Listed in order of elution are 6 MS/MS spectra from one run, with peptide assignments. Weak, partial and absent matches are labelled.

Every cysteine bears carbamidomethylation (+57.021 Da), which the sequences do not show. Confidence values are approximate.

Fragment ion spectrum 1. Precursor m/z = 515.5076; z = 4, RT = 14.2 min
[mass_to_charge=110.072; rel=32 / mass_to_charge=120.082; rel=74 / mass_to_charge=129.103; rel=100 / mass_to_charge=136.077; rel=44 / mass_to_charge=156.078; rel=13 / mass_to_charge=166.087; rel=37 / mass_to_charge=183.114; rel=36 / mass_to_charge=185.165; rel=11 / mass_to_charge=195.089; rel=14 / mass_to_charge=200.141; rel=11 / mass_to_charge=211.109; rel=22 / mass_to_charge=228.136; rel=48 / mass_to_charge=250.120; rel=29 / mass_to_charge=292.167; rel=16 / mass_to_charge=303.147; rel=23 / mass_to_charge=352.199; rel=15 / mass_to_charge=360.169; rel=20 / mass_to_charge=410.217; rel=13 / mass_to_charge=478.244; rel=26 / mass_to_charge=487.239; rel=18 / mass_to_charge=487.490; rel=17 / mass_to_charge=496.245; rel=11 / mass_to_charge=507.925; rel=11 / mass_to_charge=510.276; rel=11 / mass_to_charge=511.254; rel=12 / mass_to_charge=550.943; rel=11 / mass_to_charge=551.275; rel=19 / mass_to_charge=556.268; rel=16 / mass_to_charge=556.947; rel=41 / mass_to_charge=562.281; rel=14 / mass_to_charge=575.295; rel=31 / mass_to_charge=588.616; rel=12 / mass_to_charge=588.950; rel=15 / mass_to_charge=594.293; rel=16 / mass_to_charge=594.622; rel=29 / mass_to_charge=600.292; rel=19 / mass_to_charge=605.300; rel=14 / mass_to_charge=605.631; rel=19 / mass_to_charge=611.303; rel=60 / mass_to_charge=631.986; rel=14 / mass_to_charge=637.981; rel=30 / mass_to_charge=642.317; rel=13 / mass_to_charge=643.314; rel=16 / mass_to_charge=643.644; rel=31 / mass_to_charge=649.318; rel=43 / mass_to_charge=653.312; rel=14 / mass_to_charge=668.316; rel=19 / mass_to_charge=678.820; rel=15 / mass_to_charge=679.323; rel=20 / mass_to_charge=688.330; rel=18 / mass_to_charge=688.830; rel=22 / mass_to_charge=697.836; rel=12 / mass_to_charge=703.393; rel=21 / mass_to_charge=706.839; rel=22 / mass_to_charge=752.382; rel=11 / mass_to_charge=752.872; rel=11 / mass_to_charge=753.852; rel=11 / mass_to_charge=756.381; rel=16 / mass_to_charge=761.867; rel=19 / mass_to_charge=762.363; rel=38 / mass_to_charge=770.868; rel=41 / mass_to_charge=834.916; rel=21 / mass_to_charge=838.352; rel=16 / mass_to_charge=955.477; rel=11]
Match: LNYKQEGRDHDKSKGHF 99%
Peaks accounted for: 166.087 [y1]; 303.147 [y2]; 360.169 [y3]; 575.295 [y5]; 703.393 [y6]; 352.199 [y6^2]; 955.477 [y8]; 478.244 [y8^2]; 642.317 [y11^2]; 706.839 [y12^2]; 770.868 [y13^2]; 834.916 [y14^2]; 556.947 [y14^3]; 611.303 [y15^3]; 649.318 [y16^3]; 487.239 [y16^4]; 228.136 [b2]; 678.820 [b11^2]; 631.986 [b16^3]; 605.300 [y10-NH3^2]; 697.836 [y12-H2O^2]; 761.867 [y13-H2O^2]; 762.363 [y13-NH3^2]; 211.109 [b2-NH3]; 200.141 [a2]; 511.254 [parent-NH3^4]; 195.089 [GH internal]; 292.167 [YK internal]; 410.217 [SKGH internal]; 110.072 [imm(H)]; 120.082 [imm(F)]; 136.077 [imm(Y)]; 487.490 [y16^4 iso1]; 679.323 [b11^2 iso1]

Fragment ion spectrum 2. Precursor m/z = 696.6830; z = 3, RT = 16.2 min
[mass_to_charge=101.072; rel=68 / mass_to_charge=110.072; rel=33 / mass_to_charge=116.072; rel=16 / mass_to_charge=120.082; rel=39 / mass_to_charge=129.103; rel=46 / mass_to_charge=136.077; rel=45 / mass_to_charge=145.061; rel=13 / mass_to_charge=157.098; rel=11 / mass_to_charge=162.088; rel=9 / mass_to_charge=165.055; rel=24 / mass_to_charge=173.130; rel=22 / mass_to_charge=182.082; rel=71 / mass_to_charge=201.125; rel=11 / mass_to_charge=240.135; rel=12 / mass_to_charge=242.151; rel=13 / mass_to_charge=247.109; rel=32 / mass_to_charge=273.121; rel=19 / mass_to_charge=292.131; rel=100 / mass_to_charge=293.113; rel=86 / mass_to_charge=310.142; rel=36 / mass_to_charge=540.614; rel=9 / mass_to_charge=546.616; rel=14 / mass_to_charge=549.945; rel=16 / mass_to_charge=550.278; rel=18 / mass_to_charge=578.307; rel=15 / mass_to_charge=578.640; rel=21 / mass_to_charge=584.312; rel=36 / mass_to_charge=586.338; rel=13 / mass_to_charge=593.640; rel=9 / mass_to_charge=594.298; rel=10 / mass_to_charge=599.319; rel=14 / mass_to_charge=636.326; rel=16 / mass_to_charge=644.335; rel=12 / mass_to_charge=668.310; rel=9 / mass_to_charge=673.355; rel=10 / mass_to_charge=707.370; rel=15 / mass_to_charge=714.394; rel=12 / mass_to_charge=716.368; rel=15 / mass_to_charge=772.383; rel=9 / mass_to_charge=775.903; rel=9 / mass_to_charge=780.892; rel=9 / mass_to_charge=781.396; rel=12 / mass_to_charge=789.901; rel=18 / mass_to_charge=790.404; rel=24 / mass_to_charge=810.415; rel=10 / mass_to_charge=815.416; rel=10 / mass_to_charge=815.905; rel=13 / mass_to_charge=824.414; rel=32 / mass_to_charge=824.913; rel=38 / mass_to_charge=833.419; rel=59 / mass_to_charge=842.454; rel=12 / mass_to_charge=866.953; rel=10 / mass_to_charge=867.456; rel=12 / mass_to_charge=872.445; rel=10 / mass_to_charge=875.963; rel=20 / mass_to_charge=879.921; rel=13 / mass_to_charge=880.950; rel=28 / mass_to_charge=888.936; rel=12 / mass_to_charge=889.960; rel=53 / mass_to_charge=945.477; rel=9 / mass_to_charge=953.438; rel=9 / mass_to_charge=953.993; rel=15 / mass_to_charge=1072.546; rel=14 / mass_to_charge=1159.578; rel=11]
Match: SGQKGKQQTESKGSFSIQY 99%
Peaks accounted for: 182.082 [y1]; 310.142 [y2]; 815.905 [y14^2]; 145.061 [b2]; 273.121 [b3]; 586.338 [b6]; 714.394 [b7]; 842.454 [b8]; 1072.546 [b10]; 1159.578 [b11]; 644.335 [b12^2]; 716.368 [b14^2]; 789.901 [b15^2]; 833.419 [b16^2]; 889.960 [b17^2]; 953.993 [b18^2]; 292.131 [y2-H2O]; 293.113 [y2-NH3]; 780.892 [b15-H2O^2]; 781.396 [b15-NH3^2]; 824.913 [b16-NH3^2]; 880.950 [b17-H2O^2]; 945.477 [b18-NH3^2]; 173.130 [SI-CO internal]; 201.125 [SI internal]; 242.151 [IQ internal]; 101.072 [imm(Q)]; 120.082 [imm(F)]; 136.077 [imm(Y)]; 790.404 [b15^2 iso1]

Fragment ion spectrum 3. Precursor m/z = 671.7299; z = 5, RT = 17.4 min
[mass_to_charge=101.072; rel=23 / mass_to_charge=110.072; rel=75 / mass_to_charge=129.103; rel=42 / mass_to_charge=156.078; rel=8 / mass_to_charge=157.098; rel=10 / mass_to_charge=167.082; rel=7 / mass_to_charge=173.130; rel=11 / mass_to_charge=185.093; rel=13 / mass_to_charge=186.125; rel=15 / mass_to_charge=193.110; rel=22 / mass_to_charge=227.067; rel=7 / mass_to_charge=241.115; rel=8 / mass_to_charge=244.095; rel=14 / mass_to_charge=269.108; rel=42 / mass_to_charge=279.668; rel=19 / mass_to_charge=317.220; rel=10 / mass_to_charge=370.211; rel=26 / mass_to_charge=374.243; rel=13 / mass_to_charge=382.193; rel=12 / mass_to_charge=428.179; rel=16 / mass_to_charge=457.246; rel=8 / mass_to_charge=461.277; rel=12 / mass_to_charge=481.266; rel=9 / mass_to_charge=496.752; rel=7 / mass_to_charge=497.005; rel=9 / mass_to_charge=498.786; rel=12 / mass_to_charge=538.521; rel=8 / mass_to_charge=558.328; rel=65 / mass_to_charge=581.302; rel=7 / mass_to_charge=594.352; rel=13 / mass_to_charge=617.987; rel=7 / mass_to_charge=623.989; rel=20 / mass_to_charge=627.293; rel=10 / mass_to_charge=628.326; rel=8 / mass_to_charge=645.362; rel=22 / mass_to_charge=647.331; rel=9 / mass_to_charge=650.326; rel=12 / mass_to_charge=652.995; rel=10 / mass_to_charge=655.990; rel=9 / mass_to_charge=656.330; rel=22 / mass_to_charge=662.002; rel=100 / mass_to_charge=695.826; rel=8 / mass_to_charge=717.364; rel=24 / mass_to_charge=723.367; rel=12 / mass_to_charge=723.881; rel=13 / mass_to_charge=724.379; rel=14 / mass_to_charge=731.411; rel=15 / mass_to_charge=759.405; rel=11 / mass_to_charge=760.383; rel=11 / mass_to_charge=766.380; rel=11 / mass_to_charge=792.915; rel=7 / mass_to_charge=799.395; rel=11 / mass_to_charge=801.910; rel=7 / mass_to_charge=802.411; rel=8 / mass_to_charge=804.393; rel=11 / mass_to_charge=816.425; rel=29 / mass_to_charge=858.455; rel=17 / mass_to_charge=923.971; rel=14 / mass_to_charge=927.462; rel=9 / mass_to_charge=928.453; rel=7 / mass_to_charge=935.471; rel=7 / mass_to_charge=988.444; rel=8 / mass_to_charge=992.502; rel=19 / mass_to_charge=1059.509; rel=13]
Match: HMIVIHHKGGQAHHGTQNPSQDQGNSPSGKGL 99%
Peaks accounted for: 317.220 [y3]; 374.243 [y4]; 461.277 [y5]; 558.328 [y6]; 279.668 [y6^2]; 645.362 [y7]; 759.405 [y8]; 816.425 [y9]; 1059.509 [y11]; 269.108 [b2]; 382.193 [b3]; 481.266 [b4]; 594.352 [b5]; 731.411 [b6]; 498.786 [b8^2]; 723.881 [b13^2]; 581.302 [b16^3]; 935.471 [b17^2]; 623.989 [b17^3]; 992.502 [b18^2]; 662.002 [b18^3]; 723.367 [b20^3]; 804.393 [b22^3]; 628.326 [y7-NH3]; 799.395 [y9-NH3]; 927.462 [y10-NH3]; 241.115 [a2]; 157.098 [PS-CO internal]; 167.082 [PS-H2O internal]; 185.093 [PS internal]; 186.125 [KG internal]; 244.095 [QD internal]; 370.211 [PSGK internal]; 428.179 [PSQD internal]; 101.072 [imm(Q)]; 110.072 [imm(H)]; 724.379 [b13^2 iso1]; 928.453 [y10-NH3 iso1]

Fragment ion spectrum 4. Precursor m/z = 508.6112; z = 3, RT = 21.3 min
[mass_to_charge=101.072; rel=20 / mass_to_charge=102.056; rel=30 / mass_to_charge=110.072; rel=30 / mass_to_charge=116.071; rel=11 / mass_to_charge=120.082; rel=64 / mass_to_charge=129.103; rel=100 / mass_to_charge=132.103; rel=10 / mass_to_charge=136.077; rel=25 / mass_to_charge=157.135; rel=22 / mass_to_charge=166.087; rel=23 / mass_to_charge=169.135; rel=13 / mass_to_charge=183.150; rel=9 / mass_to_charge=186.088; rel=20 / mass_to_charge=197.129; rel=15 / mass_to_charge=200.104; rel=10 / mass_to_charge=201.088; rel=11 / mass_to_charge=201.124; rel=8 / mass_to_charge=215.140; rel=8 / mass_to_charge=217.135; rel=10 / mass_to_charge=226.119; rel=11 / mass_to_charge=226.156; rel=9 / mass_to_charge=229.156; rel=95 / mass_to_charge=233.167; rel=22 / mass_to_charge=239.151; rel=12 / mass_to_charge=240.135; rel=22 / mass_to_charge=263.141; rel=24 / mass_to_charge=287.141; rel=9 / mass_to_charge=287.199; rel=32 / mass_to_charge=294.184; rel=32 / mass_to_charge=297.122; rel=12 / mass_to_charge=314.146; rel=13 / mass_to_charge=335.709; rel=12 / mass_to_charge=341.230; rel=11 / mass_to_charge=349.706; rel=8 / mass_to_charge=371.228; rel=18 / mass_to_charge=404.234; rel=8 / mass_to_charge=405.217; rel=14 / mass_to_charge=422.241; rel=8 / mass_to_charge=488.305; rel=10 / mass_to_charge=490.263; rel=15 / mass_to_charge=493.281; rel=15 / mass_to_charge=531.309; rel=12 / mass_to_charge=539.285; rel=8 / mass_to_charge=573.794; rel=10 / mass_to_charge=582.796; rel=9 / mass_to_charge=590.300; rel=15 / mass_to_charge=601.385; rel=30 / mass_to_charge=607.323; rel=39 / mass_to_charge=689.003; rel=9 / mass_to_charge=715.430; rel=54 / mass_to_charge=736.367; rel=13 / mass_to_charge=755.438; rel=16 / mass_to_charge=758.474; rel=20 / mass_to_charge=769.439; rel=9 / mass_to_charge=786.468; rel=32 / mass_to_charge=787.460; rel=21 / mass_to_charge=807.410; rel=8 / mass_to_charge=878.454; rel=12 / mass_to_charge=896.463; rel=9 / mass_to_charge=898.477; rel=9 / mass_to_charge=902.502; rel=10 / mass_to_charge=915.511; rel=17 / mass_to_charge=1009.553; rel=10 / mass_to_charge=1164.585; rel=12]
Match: none found

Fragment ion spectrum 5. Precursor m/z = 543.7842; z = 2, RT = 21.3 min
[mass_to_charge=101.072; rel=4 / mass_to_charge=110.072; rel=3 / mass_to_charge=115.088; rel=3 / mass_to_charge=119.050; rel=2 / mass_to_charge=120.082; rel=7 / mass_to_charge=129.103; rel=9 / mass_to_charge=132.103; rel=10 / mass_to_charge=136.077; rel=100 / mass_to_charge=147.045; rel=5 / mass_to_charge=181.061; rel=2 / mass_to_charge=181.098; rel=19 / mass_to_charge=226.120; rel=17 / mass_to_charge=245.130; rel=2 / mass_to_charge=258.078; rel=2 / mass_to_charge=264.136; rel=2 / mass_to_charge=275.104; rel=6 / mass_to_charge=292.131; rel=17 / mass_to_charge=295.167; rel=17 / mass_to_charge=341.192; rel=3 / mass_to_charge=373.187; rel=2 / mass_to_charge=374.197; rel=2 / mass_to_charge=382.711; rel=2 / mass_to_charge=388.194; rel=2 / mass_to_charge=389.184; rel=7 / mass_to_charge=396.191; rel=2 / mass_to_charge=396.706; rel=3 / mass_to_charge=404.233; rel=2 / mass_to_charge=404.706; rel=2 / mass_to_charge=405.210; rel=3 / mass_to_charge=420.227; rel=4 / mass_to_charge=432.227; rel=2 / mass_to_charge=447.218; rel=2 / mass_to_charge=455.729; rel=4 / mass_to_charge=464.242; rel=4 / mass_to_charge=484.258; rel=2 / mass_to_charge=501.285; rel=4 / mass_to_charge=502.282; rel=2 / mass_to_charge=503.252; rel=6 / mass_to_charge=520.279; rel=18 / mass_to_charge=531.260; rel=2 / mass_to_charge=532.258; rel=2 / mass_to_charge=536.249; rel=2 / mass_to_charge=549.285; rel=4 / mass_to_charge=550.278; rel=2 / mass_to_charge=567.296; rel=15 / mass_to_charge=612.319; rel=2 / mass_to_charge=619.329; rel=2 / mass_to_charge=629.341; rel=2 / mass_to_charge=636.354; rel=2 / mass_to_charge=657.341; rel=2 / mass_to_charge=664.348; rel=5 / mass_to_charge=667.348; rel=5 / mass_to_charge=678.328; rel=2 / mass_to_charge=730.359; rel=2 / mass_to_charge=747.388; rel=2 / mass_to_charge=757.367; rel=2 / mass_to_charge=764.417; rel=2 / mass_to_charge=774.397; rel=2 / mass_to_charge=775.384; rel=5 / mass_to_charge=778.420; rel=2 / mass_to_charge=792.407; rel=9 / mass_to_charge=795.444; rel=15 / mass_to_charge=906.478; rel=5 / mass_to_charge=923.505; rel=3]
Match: YQKFPQYL 98%
Peaks accounted for: 132.103 [y1]; 295.167 [y2]; 520.279 [y4]; 667.348 [y5]; 795.444 [y6]; 923.505 [y7]; 292.131 [b2]; 420.227 [b3]; 567.296 [b4]; 664.348 [b5]; 792.407 [b6]; 396.706 [b6^2]; 405.210 [y3-H2O]; 503.252 [y4-NH3]; 778.420 [y6-NH3]; 906.478 [y7-NH3]; 275.104 [b2-NH3]; 549.285 [b4-H2O]; 774.397 [b6-H2O]; 775.384 [b6-NH3]; 388.194 [b6-NH3^2]; 264.136 [a2]; 636.354 [a5]; 764.417 [a6]; 226.120 [PQ internal]; 245.130 [FP internal]; 373.187 [FPQ internal]; 389.184 [PQY internal]; 404.233 [QKF internal]; 501.285 [QKFP internal]; 536.249 [FPQY internal]; 101.072 [imm(Q)]; 120.082 [imm(F)]; 136.077 [imm(Y)]; 502.282 [QKFP internal iso1]

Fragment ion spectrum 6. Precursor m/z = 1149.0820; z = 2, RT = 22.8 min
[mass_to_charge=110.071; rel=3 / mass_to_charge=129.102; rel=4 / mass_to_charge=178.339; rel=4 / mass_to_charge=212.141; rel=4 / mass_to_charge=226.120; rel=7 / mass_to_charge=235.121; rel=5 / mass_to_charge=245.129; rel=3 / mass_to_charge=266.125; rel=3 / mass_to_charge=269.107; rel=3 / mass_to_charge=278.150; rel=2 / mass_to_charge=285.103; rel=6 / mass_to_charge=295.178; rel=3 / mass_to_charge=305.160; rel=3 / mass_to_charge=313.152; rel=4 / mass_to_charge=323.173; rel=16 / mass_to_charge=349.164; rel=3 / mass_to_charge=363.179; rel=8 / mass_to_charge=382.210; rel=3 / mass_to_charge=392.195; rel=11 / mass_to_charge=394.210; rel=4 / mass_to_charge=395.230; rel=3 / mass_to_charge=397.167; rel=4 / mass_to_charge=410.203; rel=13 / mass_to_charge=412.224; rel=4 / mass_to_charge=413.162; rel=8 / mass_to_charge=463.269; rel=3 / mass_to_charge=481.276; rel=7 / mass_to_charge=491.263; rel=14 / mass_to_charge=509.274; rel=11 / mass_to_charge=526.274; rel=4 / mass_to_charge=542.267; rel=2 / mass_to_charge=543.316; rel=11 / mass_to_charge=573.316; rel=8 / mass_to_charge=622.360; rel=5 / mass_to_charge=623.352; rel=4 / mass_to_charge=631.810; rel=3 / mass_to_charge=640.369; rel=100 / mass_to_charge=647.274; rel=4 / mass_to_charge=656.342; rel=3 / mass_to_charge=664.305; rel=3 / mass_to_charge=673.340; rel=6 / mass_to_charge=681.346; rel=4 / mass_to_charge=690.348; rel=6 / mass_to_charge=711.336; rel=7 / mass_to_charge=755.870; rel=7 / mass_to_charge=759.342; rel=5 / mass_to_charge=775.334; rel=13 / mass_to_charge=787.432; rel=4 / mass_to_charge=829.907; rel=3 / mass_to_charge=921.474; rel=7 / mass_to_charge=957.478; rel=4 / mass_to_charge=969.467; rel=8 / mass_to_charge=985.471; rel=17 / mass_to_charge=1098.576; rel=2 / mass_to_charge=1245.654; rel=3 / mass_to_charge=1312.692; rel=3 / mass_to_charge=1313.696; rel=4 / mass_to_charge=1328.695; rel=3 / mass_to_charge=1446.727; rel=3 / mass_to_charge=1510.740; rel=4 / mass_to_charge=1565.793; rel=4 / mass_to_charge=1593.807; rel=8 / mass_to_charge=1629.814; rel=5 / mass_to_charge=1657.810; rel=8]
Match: M[+15.9949]HQPHQPLPPTVMFPPQSVL 90%
Peaks accounted for: 543.316 [y5]; 640.369 [y6]; 787.432 [y7]; 1312.692 [y12]; 285.103 [b2]; 413.162 [b3]; 647.274 [b5]; 775.334 [b6]; 985.471 [b8]; 690.348 [b12^2]; 1510.740 [b13]; 755.870 [b13^2]; 1657.810 [b14]; 622.360 [y6-H2O]; 349.164 [b3-CH4SO]; 711.336 [b6-CH4SO]; 921.474 [b8-CH4SO]; 631.810 [b11-H2O^2]; 681.346 [b12-H2O^2]; 1446.727 [b13-CH4SO]; 1593.807 [b14-CH4SO]; 957.478 [a8]; 1629.814 [a14]; 226.120 [QP internal]; 235.121 [PH internal]; 245.129 [FP internal]; 266.125 [HQ internal]; 313.152 [PQS internal]; 323.173 [PPQ internal]; 363.179 [HQP internal]; 395.230 [PPTV internal]; 410.203 [PPQS internal]; 412.224 [PQSV internal]; 509.274 [PPQSV internal]; 526.274 [PPTVM internal]; 573.316 [PHQPL internal]; 673.340 [PPTVMF internal]; 110.071 [imm(H)]; 623.352 [y6-H2O iso1]; 1313.696 [y12 iso1]

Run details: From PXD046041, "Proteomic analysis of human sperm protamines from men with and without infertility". Taxon: Homo sapiens. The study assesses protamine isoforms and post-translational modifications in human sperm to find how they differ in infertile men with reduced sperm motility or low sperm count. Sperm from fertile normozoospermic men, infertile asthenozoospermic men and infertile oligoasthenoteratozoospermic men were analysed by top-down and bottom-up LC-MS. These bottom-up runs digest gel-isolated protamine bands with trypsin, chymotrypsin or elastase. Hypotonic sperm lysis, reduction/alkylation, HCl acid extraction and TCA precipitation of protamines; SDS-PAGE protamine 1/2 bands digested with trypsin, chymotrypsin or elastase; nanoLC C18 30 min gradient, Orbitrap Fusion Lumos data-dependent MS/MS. Experimental condition: material: sperm; extract: acid-extracted protamines, gel bands of protamine 1 and 2. The proteins had been digested by chymotrypsin. The experiment used Orbitrap Fusion Lumos as its mass spectrometer.